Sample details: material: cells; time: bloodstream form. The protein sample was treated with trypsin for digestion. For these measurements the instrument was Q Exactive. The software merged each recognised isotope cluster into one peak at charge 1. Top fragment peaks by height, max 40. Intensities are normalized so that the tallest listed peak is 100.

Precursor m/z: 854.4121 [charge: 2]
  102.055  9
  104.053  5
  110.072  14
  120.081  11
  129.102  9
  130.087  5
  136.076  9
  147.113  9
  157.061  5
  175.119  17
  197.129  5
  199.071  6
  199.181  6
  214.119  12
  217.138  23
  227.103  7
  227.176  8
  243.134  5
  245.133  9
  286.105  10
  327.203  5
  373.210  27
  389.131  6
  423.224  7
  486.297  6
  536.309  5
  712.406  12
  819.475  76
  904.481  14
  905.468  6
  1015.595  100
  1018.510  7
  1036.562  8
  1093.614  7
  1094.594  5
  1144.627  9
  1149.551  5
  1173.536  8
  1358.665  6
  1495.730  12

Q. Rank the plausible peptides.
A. {"MLEGQMNPASYLPEK": "90%"}

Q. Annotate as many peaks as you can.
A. 147.113 -> y1, 373.210 -> y3, 486.297 -> y4, 904.481 -> y8, 1018.510 -> y9, 1149.551 -> y10, 245.133 -> b2, 129.102 -> y1-H2O, 130.087 -> y1-NH3, 217.138 -> a2, 102.055 -> imm. E, 104.053 -> imm. M, 136.076 -> imm. Y

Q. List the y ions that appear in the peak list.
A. y1, y3, y4, y8, y9 and y10.